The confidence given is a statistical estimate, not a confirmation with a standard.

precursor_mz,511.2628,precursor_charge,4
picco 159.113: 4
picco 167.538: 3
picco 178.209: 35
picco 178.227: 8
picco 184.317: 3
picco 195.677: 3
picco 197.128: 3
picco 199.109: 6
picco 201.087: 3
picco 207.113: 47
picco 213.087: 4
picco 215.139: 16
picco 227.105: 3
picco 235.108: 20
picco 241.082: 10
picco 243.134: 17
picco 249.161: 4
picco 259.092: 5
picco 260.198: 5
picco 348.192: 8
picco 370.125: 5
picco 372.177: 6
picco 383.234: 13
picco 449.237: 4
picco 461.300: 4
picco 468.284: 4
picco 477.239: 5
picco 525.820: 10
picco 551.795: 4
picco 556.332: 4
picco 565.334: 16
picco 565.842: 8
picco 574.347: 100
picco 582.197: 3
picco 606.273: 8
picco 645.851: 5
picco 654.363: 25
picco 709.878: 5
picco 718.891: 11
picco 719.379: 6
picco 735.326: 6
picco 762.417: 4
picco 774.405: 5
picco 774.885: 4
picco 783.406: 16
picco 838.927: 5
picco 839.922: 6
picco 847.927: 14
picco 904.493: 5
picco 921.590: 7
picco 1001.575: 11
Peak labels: 197.128: int. TL-H2O; 199.109: int. PE-CO; 207.113: a2; 215.139: int. TL; 227.105: int. PE; 235.108: b2; 241.082: int. EE-H2O; 243.134: int. LE; 259.092: int. EE; 260.198: y2; 348.192: b3; 372.177: int. LEE; 383.234: y9+++; 461.300: y7++; 477.239: b4; 525.820: y8++; 574.347: y9++; 606.273: b5; 645.851: y10-NH3++; 654.363: y10++; 709.878: y11-H2O++; 718.891: y11++; 735.326: b6; 774.405: y12-H2O++; 774.885: y12-NH3++; 783.406: y12++; 838.927: y13-H2O++; 847.927: y13++; 921.590: y7
Peptide call: AYLEEEC(+57.02)PETLRKYLK
Estimated confidence: high
PTMs: carbamidomethylation on C7
Elemental formula: C91H144N22O29S
Error: +1.5 ppm
Intensity explained: 73%
Backbone bonds with an ion: 9 of 15
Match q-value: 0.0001
Measured neutral mass: 2041.022 Da
Order taken from the database: A1-Y2, T10-Y14, L15-K16

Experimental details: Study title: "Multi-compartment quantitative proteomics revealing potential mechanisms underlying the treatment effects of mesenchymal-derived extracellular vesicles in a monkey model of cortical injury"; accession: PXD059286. Derived from Macaca mulatta. Recorded for this sample: material: depleted plasma; health: cortical injury of primary motor cortex; time: 14 days after injury (before second infusion). Digestion of the proteins employed trypsin. The instrument was Orbitrap Fusion Lumos, and the fragmentation method was HCD.